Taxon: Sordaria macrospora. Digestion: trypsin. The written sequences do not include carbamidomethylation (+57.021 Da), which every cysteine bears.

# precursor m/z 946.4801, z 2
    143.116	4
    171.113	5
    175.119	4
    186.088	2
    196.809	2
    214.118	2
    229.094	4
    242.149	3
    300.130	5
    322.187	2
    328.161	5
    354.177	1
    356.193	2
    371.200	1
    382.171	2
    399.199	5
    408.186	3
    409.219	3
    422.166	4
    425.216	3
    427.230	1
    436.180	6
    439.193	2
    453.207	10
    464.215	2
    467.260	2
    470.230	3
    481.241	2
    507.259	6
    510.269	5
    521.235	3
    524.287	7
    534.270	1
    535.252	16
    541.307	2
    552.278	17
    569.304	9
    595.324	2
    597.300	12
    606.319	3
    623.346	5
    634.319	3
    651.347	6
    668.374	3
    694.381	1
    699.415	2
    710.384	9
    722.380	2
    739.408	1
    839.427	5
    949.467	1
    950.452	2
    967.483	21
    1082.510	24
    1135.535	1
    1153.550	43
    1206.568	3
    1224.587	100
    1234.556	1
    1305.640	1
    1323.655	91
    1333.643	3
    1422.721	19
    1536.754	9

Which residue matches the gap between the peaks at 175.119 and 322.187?
For a gap of 147.068, the match is phenylalanine (F), with residue mass 147.068.

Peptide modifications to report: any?
None to report.

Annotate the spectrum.
175.119 is y1 +R, 322.187 is y2 +F, 409.219 is y3 +S, 510.269 is y4 +T, 597.300 is y5 +S, 710.384 is y6 +L, 839.427 is y7 +E, 967.483 is y8 +Q, 1082.510 is y9 +D, 1153.550 is y10 +A, 1224.587 is y11 +A, 1323.655 is y12 +V, 1422.721 is y13 +V, 1536.754 is y14 +N, 171.113 is b2 +GL, 242.149 is b3 +A, 356.193 is b4 +N, 569.304 is b6 +NV, 668.374 is b7 +V, 739.408 is b8 +A, 949.467 is y8-H2O, 950.452 is y8-NH3, 1135.535 is y10-H2O, 1206.568 is y11-H2O, 1305.640 is y12-H2O, 453.207 is b5-NH3, 552.278 is b6-NH3, 651.347 is b7-NH3, 722.380 is b8-NH3, 143.116 is a2, 541.307 is a6, 186.088 is internal AN, 214.118 is internal NV, 229.094 is internal NN, 300.130 is internal ANN, 328.161 is internal NNV, 399.199 is internal ANNV, 427.230 is internal NNVV

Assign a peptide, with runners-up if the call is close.
#1 GLANNVVAADQELSTSFR - very high, 99%

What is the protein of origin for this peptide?
Glycolipid transfer protein domain-containing protein (SMACR_01205, A0A8S8ZVZ2), residues 117 to 134.

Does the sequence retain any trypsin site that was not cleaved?
Missed sites: 0.

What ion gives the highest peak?
At m/z 1224.587 the ion is y11, which denotes the last 11 residues (AADQELSTSFR), charge 1+.